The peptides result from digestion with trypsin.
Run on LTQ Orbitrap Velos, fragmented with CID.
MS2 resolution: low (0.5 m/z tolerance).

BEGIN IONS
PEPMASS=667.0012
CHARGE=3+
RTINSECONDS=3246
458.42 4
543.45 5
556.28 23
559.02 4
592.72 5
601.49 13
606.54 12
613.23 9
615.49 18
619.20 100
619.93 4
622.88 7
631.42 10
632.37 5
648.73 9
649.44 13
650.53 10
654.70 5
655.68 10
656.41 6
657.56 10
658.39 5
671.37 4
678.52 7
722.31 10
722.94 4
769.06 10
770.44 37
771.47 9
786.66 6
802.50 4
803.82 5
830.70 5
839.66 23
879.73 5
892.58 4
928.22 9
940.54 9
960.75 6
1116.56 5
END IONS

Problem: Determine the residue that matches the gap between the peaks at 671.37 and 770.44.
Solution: Between the peaks lies a gap of 99.07, matching valine (V), for which the residue mass is 99.07.

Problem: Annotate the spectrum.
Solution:
y5	671.37
y6 +V	770.44
y8 +GI	940.54
y13 2+	786.66
y15 2+ +SV	879.73
y16 2+ +P	928.22
y16 3+	619.20
b11	1116.56
b11 2+	559.02
b12 2+ +I	615.49
b15 2+ +VDY	803.82
b16 2+ +A	839.66
b12-H2O 2+	606.54
y4 or b6	556.28
y12 2+ or b14 2+	722.31
y6 iso1	771.47

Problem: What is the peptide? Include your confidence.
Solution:
1) GSPSVKPNYEGIVDYAFR | 99%